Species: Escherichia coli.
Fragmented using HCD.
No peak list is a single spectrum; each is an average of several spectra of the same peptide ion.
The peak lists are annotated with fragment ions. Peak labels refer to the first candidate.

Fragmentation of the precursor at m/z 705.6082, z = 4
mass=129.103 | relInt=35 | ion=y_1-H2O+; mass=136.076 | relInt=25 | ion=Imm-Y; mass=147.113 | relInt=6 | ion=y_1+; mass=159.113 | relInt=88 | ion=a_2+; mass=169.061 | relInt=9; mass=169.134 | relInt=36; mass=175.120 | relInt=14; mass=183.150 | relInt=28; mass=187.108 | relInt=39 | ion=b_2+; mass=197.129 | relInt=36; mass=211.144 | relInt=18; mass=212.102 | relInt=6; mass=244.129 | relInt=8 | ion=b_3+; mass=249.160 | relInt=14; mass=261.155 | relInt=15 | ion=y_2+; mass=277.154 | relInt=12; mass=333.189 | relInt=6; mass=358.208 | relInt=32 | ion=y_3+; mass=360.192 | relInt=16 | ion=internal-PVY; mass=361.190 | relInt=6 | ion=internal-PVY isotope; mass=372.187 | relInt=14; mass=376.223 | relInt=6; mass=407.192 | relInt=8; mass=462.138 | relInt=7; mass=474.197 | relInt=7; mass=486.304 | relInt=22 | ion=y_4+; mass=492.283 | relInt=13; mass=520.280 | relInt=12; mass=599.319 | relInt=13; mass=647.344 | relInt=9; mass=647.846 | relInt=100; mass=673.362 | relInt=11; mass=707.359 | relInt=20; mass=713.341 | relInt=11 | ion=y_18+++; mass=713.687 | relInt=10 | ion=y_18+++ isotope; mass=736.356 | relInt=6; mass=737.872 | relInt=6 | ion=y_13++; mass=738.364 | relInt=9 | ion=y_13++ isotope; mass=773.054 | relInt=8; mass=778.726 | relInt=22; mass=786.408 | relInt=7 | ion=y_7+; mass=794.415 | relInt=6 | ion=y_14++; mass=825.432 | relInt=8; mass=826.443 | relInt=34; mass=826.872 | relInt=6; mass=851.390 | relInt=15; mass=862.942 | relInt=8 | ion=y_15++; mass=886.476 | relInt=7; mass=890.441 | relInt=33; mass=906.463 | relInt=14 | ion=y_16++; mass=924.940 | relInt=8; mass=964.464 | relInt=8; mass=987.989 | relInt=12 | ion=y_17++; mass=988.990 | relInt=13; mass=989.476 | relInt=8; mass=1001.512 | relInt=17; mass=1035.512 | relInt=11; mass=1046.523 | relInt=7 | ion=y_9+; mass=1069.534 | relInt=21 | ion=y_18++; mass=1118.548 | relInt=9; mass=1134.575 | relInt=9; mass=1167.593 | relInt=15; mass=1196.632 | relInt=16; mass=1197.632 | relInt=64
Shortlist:
* SVGQ(+0.98)IPVYYSHLNTGRPYNADKPNK 0.80
* SVGQIPVYYSHLN(+0.98)TGRPYNADKPNK 0.15
Localization is not certain.
From protein: Periplasmic beta-glucosidase (bglX, P33363) | Organism: Escherichia coli